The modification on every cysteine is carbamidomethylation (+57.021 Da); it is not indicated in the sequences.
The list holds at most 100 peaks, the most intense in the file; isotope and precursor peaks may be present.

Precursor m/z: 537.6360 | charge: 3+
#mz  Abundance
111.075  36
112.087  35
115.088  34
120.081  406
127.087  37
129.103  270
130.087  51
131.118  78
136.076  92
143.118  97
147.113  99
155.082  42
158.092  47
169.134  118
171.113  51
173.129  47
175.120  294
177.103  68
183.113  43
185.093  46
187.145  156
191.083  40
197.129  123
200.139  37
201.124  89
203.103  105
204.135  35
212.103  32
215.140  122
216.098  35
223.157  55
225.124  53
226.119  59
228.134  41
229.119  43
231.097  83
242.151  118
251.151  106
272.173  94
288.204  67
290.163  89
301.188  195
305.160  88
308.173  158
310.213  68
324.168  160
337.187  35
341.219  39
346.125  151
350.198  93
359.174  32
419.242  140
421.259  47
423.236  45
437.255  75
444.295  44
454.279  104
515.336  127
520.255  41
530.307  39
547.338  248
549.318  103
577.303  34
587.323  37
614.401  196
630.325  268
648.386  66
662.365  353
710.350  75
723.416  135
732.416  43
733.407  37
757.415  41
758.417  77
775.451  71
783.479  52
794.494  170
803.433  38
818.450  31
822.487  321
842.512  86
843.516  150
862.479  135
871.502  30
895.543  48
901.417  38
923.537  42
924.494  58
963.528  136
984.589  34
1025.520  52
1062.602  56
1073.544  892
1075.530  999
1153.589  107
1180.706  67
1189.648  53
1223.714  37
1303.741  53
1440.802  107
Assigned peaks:
m/z 112.087: immonium R-NH3
m/z 120.081: immonium F
m/z 143.118: a2
m/z 158.092: y1-NH3
m/z 171.113: b2
m/z 175.120: y1
m/z 272.173: y2
m/z 290.163: b3-H2O
m/z 308.173: b3
m/z 341.219: internal-LQV
m/z 419.242: y3
m/z 421.259: b4
m/z 423.236: y7-NH3^2
m/z 530.307: y4-NH3
m/z 547.338: y4
m/z 549.318: b5
m/z 587.323: y10-NH3^2
m/z 648.386: b6
m/z 662.365: y5
m/z 758.417: y6-NH3
m/z 775.451: y6
m/z 818.450: b8-H2O
m/z 862.479: y7
m/z 963.528: y8
m/z 1062.602: y9
m/z 1303.741: y11
m/z 1440.802: y12
Likeliest peptide: GLHLQVTSIDKFPR 99%
PTMs: none | Chemical formula: C73H119N21O20 | Calculated monoisotopic mass: 1609.8940 Da | Precursor mass error: -4.9 ppm | Share of listed intensity explained: 28% | Bonds covered: 12 of 13 | Taxon: Streptomyces rimosus | Neutral mass: 1609.886 Da | Termini: one end was not made by the enzyme

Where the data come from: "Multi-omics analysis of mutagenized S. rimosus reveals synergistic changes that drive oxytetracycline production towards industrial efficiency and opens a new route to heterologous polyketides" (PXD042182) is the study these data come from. Sample source (organism): Streptomyces rimosus subsp. rimosus. Sample conditions: material: cells. Protein digestion was performed with trypsin. MS instrument: Q Exactive HF. Where isotope peaks gave a fragment's charge, it was converted to its singly charged m/z.